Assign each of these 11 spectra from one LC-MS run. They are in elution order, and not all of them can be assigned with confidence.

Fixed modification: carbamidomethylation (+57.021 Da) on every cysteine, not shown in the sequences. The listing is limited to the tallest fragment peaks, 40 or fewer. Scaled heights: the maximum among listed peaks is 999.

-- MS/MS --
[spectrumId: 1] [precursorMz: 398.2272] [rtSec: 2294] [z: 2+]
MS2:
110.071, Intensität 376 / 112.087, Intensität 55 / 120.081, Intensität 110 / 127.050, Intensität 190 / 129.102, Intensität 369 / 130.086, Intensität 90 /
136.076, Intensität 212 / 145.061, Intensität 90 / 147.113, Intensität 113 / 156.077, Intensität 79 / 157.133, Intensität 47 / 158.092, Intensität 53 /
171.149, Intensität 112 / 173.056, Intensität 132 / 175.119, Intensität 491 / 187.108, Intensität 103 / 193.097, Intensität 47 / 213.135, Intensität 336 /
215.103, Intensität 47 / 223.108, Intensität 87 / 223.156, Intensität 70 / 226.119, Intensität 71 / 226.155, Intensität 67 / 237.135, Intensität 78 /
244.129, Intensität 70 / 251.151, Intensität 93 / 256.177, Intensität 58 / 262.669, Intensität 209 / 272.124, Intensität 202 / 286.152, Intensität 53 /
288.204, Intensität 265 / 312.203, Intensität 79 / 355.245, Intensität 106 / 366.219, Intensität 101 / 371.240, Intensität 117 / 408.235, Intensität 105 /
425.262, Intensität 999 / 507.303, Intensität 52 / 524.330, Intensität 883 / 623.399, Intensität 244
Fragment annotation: y1 175.119, y2 288.204, y3 425.262, y4 524.330, y4^2 262.669, y5 623.399, y5^2 312.203, b2 173.056, b3 272.124, y1-NH3 158.092, y3-NH3 408.235, y4-NH3 507.303, a2 145.061, a3 244.129, int(DV-CO) 187.108, int(DV) 215.103, int(HI-CO) 223.156, int(VH) 237.135, int(HI) 251.151, imm(H) 110.071, imm(R-NH3) 112.087
Peptide matches:
- GDVVHIR | 0.80
- none of these | 0.20

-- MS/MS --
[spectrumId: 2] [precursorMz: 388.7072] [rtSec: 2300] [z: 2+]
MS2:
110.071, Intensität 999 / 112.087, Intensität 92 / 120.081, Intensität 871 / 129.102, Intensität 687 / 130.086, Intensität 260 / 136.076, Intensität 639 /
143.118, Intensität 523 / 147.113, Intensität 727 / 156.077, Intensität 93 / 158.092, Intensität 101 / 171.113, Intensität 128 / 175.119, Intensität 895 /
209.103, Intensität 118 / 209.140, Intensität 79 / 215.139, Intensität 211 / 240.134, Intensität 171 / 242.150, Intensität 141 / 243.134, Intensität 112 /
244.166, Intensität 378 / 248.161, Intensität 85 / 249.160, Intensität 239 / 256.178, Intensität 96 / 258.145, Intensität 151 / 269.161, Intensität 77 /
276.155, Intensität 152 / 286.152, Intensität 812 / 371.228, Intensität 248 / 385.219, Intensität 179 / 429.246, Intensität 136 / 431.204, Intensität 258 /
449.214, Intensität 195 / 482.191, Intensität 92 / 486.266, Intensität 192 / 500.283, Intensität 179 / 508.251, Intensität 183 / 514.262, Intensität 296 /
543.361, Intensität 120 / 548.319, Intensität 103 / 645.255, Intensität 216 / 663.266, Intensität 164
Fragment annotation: none made
Peptide matches: no reliable match

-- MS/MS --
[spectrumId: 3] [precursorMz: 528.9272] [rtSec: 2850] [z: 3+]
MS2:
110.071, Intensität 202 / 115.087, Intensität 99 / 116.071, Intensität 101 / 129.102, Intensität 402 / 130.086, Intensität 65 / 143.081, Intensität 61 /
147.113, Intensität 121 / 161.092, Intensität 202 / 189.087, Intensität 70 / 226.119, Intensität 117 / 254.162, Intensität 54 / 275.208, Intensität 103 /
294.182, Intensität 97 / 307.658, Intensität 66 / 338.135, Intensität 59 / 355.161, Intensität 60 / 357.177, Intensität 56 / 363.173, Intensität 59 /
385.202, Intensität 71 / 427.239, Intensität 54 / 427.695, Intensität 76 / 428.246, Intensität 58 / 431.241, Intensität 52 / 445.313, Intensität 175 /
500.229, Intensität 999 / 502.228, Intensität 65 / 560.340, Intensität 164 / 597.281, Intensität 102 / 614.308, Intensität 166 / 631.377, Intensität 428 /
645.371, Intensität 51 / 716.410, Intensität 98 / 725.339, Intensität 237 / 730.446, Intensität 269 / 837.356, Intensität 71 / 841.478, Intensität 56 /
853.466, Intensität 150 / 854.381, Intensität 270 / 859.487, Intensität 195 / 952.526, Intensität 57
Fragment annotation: none made
Peptide matches: unassigned
Part of the spectrum fits: RPMDPQEVADGLKK [z=3] - y1 147.113, b2 254.162, y2 275.208, b3 385.202, y4 445.313, b4 500.229, y5 560.340, b5 597.281, y6 631.377, b6 725.339, y7 730.446, b7 854.381, y8 859.487

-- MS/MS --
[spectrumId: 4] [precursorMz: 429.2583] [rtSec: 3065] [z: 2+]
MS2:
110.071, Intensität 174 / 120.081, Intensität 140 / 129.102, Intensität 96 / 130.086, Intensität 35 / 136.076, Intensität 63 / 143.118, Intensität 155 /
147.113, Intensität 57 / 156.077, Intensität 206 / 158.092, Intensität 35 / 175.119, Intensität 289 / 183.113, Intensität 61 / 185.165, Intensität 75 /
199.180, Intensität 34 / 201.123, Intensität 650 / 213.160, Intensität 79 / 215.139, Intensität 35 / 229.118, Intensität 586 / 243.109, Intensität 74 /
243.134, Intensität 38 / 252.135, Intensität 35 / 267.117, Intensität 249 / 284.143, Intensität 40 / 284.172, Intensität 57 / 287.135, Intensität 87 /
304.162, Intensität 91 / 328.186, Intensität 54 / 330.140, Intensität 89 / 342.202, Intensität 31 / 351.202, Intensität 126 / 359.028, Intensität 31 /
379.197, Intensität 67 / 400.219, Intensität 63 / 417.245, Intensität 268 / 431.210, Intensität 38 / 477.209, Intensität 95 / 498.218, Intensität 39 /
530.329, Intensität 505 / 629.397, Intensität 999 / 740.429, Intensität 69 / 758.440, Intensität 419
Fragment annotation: y1 175.119, y2 304.162, y3 417.245, y4 530.329, y5 629.397, y6 758.440, b2 229.118, b3 328.186, y1-NH3 158.092, y2-NH3 287.135, y3-NH3 400.219, y6-H2O 740.429, a2 201.123, int(VL-CO) 185.165, int(VL) 213.160, int(IE-CO) 215.139, int(IE) 243.134, int(EVL) 342.202
Peptide matches:
- VEVLIER | 0.95

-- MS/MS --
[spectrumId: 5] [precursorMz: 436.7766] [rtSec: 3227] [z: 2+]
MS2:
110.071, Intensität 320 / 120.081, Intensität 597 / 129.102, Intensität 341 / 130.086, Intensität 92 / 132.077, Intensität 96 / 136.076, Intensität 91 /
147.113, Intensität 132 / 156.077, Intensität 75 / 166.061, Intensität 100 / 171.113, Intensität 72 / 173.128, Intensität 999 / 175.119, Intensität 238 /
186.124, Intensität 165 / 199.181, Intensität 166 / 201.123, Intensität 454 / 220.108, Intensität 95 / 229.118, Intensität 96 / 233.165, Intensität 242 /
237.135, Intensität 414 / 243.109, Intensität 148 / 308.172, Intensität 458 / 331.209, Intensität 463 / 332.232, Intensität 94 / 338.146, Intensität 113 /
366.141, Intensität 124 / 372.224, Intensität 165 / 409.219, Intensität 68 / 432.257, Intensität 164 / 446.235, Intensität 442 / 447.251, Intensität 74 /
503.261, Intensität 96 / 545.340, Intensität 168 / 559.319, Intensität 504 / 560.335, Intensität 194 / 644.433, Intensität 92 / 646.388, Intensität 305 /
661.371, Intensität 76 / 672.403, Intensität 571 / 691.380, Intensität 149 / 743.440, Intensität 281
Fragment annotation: none made
Peptide matches: no peptide assigned

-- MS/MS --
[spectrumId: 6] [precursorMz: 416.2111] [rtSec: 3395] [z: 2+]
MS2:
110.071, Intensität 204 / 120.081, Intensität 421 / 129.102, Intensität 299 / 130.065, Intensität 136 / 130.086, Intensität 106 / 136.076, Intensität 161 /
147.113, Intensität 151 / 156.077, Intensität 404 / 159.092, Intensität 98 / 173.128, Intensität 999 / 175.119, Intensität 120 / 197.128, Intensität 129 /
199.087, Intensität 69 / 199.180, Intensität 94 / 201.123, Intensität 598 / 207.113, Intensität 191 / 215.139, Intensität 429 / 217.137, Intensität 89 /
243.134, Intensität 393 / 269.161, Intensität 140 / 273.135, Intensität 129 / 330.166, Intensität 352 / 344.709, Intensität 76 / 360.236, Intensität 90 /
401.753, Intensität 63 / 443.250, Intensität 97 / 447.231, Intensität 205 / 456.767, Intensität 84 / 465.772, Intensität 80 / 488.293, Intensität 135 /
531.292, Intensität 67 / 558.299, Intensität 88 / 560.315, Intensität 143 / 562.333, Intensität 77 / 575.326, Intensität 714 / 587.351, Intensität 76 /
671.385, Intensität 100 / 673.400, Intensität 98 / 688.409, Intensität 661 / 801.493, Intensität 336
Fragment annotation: none made
Peptide matches: no peptide assigned
Part of the spectrum fits: ISLELLSQGRK [z=3] - y1 147.113, b2 201.123, y3 360.236, b4 443.250, y4 488.293, y5 575.326, y6 688.409, y7 801.493

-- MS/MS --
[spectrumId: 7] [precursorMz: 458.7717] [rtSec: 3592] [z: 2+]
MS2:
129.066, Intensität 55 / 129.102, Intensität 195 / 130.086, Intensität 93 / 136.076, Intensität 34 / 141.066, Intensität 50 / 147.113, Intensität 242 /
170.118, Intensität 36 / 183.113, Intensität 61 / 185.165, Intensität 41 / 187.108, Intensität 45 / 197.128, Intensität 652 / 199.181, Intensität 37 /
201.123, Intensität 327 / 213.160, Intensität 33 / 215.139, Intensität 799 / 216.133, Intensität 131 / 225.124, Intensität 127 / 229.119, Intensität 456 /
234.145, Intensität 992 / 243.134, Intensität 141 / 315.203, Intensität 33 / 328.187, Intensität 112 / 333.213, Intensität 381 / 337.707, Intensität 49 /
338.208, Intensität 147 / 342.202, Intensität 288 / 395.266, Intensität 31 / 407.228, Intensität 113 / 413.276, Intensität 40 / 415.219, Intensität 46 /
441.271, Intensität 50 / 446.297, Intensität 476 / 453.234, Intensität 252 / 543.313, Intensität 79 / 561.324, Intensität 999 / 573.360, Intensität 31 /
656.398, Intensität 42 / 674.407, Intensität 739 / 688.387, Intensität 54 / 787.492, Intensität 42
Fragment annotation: y1 147.113, y2 234.145, y3 333.213, y4 446.297, y5 561.324, y6 674.407, y6^2 337.707, y7 787.492, b2 243.134, y1-H2O 129.102, y1-NH3 130.086, y2-H2O 216.133, y3-H2O 315.203, y5-H2O 543.313, y6-H2O 656.398, b2-H2O 225.124, b3-H2O 338.208, b4-H2O 453.234, a2 215.139, int(LV-CO) 185.165, int(VS) 187.108, int(LD-CO) 201.123, int(LV) 213.160, int(LD) 229.119, int(DLV) 328.187, int(LLD) 342.202, int(DLVS) 415.219, int(LDLV) 441.271
Peptide matches:
- ELLDLVSK | 0.99

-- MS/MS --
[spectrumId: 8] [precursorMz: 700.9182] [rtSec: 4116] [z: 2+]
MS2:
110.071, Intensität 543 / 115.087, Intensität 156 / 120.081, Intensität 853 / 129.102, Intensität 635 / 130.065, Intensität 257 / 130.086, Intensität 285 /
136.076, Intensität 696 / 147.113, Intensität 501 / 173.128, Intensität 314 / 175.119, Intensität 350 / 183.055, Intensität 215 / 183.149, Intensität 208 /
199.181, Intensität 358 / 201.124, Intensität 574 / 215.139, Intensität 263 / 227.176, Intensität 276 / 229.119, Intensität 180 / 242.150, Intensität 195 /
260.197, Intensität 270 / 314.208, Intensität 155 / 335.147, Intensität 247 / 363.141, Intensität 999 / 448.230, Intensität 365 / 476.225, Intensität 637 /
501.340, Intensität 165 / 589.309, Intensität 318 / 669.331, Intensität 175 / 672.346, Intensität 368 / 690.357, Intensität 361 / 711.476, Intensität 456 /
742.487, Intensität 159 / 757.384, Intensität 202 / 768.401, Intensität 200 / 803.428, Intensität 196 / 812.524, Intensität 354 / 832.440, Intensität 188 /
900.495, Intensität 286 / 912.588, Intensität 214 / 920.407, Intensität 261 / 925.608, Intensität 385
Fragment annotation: none made
Peptide matches: not identified

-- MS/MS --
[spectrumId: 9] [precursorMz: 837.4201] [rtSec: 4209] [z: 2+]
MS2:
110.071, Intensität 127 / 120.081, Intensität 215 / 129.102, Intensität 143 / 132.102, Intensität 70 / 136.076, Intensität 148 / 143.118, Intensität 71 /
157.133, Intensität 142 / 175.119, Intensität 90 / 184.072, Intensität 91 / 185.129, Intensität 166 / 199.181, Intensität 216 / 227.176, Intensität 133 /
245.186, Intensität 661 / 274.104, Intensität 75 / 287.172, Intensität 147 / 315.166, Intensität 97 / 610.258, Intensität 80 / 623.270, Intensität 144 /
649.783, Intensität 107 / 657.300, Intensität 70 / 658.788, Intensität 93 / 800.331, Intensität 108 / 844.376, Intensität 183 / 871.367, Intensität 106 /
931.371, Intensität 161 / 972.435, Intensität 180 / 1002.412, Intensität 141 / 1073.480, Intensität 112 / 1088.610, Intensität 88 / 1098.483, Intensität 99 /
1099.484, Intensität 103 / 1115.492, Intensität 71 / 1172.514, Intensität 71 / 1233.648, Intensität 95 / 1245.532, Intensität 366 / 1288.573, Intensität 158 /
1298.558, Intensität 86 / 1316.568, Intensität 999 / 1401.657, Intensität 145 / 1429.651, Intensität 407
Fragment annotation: none made
Peptide matches: unassigned

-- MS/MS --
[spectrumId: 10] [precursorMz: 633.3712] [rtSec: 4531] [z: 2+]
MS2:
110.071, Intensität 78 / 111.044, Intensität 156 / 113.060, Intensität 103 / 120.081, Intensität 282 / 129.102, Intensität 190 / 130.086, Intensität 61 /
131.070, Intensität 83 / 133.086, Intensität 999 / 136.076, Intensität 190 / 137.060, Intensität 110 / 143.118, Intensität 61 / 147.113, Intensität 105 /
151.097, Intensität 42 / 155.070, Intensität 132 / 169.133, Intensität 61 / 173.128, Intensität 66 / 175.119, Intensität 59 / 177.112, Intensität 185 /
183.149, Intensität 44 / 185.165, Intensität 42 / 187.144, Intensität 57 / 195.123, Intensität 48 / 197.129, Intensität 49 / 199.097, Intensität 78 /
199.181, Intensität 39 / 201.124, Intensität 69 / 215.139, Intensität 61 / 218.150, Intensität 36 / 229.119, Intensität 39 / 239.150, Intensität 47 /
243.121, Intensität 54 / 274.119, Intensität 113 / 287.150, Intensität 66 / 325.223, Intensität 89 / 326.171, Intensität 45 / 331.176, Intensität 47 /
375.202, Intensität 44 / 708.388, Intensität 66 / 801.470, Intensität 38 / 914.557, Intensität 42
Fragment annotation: none made
Peptide matches: unknown

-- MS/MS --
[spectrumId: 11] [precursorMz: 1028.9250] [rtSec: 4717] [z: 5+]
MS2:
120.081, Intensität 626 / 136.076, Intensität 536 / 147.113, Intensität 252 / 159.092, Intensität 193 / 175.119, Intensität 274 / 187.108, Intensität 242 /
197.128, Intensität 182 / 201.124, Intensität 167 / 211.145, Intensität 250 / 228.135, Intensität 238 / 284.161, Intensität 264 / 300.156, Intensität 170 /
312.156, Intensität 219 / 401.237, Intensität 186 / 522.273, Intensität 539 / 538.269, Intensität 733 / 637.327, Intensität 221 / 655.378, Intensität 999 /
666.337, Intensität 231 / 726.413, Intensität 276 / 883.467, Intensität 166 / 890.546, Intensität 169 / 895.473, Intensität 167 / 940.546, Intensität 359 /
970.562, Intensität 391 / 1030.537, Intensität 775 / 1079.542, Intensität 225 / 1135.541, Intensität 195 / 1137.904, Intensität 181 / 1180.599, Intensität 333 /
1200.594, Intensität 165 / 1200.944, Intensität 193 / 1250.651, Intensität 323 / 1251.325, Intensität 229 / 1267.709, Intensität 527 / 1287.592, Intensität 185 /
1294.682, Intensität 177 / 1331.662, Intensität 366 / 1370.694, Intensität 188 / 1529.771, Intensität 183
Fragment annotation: none made
Peptide matches: none found

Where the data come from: The protease here was trypsin. MS/MS on Orbitrap Exploris 480, fragmentation by HCD.